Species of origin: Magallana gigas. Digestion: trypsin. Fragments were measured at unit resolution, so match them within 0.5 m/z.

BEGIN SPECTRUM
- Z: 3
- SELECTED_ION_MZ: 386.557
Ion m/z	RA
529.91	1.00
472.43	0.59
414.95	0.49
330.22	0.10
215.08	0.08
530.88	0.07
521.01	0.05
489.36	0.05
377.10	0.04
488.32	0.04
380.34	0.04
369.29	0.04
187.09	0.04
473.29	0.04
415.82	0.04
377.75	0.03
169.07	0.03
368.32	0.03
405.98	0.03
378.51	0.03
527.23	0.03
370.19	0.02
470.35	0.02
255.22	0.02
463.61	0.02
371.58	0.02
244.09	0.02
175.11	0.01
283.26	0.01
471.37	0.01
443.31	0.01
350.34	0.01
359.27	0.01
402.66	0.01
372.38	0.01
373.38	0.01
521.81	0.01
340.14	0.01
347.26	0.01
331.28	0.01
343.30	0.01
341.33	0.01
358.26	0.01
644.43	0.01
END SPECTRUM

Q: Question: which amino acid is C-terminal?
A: K, that is, lysine.

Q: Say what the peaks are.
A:
187.09  a2
215.08  b2
330.22  b3
414.95  y7++
472.43  y8++
529.91  y9++

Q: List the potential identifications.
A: VDDPFIKVPK
Conf.: 0.99
Close rivals: -

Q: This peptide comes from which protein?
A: PAN2-PAN3 deadenylation complex catalytic subunit PAN2 (PAN2, K1PF10), residues 521 to 530.